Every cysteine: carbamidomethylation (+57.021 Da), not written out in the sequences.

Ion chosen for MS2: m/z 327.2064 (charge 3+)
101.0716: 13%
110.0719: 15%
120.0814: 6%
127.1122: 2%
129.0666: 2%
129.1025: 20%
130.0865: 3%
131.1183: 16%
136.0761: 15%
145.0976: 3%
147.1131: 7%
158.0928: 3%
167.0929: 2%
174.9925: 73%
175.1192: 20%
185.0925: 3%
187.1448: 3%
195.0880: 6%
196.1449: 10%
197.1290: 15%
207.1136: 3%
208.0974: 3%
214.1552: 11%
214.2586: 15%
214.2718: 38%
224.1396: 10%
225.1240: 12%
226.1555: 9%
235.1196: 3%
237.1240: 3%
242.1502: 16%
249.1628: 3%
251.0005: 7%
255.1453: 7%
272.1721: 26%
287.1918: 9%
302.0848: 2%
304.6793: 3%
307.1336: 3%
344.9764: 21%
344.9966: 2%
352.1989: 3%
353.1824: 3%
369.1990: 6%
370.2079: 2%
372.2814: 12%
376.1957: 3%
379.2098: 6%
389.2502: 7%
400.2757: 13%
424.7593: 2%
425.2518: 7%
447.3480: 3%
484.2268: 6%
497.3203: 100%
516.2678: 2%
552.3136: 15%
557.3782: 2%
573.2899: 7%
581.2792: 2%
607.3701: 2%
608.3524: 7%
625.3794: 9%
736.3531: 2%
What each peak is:
175.1192 → y1
272.1721 → y2
497.3203 → y4
249.1628 → y4++
625.3794 → y5
242.1502 → b2
158.0928 → y1-NH3
255.1453 → y2-NH3
608.3524 → y5-NH3
304.6793 → y5-NH3++
425.2518 → y7-NH3++
224.1396 → b2-H2O
225.1240 → b2-NH3
214.1552 → a2
370.2079 → int QLQ
101.0716 → immonium Q
Assignment: LQLQPKPR (secure, 99%)
PTMs: none
Elemental formula: C44H78N14O11
Calculated monoisotopic mass: 978.5974 Da
Error: -0.1 ppm
Share of listed intensity explained: 37%
Backbone bonds with an ion: 5 of 7
Measured neutral mass: 978.597 Da
Residues the ladder does not order: L1-Q2, P5-K6

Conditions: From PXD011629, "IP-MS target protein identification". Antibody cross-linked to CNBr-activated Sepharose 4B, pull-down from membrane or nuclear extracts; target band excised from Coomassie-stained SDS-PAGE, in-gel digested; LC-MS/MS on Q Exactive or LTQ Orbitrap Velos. Sample conditions: material: SDS-PAGE gel band of immunoprecipitate; treatment: immunoprecipitation with monoclonal antibody; extract: antibody pull-down, in-gel digest. Peptides were generated by digestion with trypsin. Acquired with HCD fragmentation.